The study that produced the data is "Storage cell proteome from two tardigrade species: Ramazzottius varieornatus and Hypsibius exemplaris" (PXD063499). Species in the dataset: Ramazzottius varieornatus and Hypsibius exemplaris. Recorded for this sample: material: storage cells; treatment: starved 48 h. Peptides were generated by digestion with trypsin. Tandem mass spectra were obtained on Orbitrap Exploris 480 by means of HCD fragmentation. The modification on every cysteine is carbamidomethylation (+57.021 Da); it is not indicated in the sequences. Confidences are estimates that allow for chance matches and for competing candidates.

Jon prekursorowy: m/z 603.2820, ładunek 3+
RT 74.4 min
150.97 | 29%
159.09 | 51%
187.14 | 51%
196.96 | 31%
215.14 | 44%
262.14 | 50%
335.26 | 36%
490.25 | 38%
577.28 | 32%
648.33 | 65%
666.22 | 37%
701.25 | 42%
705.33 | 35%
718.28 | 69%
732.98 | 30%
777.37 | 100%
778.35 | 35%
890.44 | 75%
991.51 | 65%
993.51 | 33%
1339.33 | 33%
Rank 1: WSTDNNVTLEASVEDK [confident, 99%]
PTMs: none
Precursor error: -1.7 ppm
Intensity explained: 70%
Bonds covered: 8 of 15
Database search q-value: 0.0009
From protein: Voltage-dependent anion-selective channel protein 2 (BV898_09563, A0A1W0WM24)
Position in protein: 115-130
Taxon: Hypsibius exemplaris
Measured neutral mass: 1806.824 Da
Residues the ladder does not order: W1-N6, V13-E14, D15-K16
Peaks accounted for:
159.09: immonium W
187.14: TL-CO internal
215.14: TL internal
262.14: y2
490.25: y4
577.28: y5
648.33: y6
701.25: b6-NH3
718.28: b6
777.37: y7
890.44: y8
991.51: y9